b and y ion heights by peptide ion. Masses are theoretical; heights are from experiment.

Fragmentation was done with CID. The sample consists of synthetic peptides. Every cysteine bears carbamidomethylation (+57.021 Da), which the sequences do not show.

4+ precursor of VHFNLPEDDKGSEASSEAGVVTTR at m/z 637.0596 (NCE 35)
237.135 1 [b_2]
238.645 2 [y_4 2+]
276.167 15 [y_2]
288.179 4 [y_5 2+]
316.690 2 [y_6 2+]
352.208 4 [y_7 2+]
377.214 52 [y_3]
384.203 1 [b_3]
419.216 2 [b_7 2+]
460.246 3 [y_9 2+]
476.283 98 [y_4]
498.246 1 [b_4]
513.907 4 [b_14 3+]
531.929 2 [y_16 3+]
542.918 7 [b_15 3+]
571.929 1 [b_16 3+]
575.351 17 [y_5]
598.291 3 [b_10 2+]
603.802 3 [y_12 2+]
611.330 7 [b_5]
614.943 14 [b_17 3+]
626.801 9 [b_11 2+]
632.373 57 [y_6]
657.629 37 [b_19 3+]
670.318 2 [b_12 2+]
675.828 2 [y_14 2+]
690.652 100 [b_20 3+]
703.410 20 [y_7]
723.675 56 [b_21 3+]
734.839 12 [b_13 2+]
757.357 38 [b_22 3+]
770.357 19 [b_14 2+]
791.040 3 [b_23 3+]
813.873 24 [b_15 2+]
816.054 1 [y_23 3+]
832.452 2 [y_8]
837.425 2 [b_7]
857.389 12 [b_16 2+]
919.484 2 [y_9]
921.911 53 [b_17 2+]
952.452 1 [b_8]
957.429 11 [b_18 2+]
967.951 2 [y_19 2+]
985.940 69 [b_19 2+]
1035.474 27 [b_20 2+]
1067.479 1 [b_9]
1077.553 1 [y_11]
1085.008 1 [b_21 2+]

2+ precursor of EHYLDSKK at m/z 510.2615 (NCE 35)
267.109 25 [b_2]
362.240 50 [y_3]
430.172 12 [b_3]
445.740 38 [y_7 2+]
477.267 62 [y_4]
590.351 25 [y_5]
658.283 25 [b_5]
753.414 100 [y_6]
873.410 25 [b_7]

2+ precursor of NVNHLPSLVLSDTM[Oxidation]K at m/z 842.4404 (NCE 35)
395.196 6 [y_3]
465.220 14 [b_4]
510.223 2 [y_4]
544.317 5 [b_10 2+]
578.305 50 [b_5]
597.255 6 [y_5]
678.863 4 [y_12 2+]
695.870 7 [b_13 2+]
710.339 13 [y_6]
735.885 11 [y_13 2+]
762.389 1 [b_7]
769.388 2 [b_14 2+]
785.419 4 [y_14 2+]
809.407 10 [y_7]
875.473 5 [b_8]
922.491 2 [y_8]
974.542 7 [b_9]
1009.523 2 [y_9]
1087.626 11 [b_10]
1106.576 100 [y_10]
1174.658 2 [b_11]
1219.660 18 [y_11]
1289.685 10 [b_12]
1356.719 4 [y_12]
1390.733 1 [b_13]
1470.762 2 [y_13]
1537.768 2 [b_14]

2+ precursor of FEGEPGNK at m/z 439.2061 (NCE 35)
277.118 50 [b_2]
334.140 3 [b_3]
415.230 27 [y_4]
463.182 12 [b_4]
544.273 2 [y_5]
601.294 100 [y_6]
730.337 7 [y_7]
731.299 3 [b_7]

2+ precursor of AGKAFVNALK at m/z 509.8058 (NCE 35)
147.113 3 [y_1]
257.161 9 [b_3]
260.197 3 [y_2]
328.198 28 [b_4]
331.234 4 [y_3]
344.692 1 [b_7 2+]
380.211 7 [b_8 2+]
381.729 2 [y_7 2+]
436.753 4 [b_9 2+]
445.277 56 [y_4]
474.287 32 [y_9 2+]
475.266 15 [b_5]
544.345 21 [y_5]
574.335 8 [b_6]
688.378 5 [b_7]
691.414 72 [y_6]
759.415 10 [b_8]
762.451 100 [y_7]
872.499 17 [b_9]
890.546 4 [y_8]

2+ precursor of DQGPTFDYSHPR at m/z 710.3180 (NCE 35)
244.093 5 [b_2]
272.172 25 [y_2]
301.114 4 [b_3]
409.231 15 [y_3]
461.214 5 [y_7 2+]
496.263 18 [y_4]
499.215 3 [b_5]
560.265 36 [y_9 2+]
574.736 1 [b_10 2+]
588.775 100 [y_10 2+]
623.262 2 [b_11 2+]
646.283 17 [b_6]
652.805 58 [y_11 2+]
659.326 36 [y_5]
761.310 10 [b_7]
774.353 37 [y_6]
921.421 17 [y_7]
924.373 4 [b_8]
1011.405 5 [b_9]
1022.469 5 [y_8]
1119.522 14 [y_9]
1148.464 25 [b_10]
1176.543 23 [y_10]
1245.517 2 [b_11]

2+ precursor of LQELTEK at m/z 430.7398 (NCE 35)
242.150 31 [b_2]
276.155 2 [y_2]
371.193 5 [b_3]
374.198 7 [y_6 2+]
377.203 5 [y_3]
484.277 2 [b_4]
490.287 9 [y_4]
619.330 100 [y_5]
714.367 1 [b_6]
747.388 13 [y_6]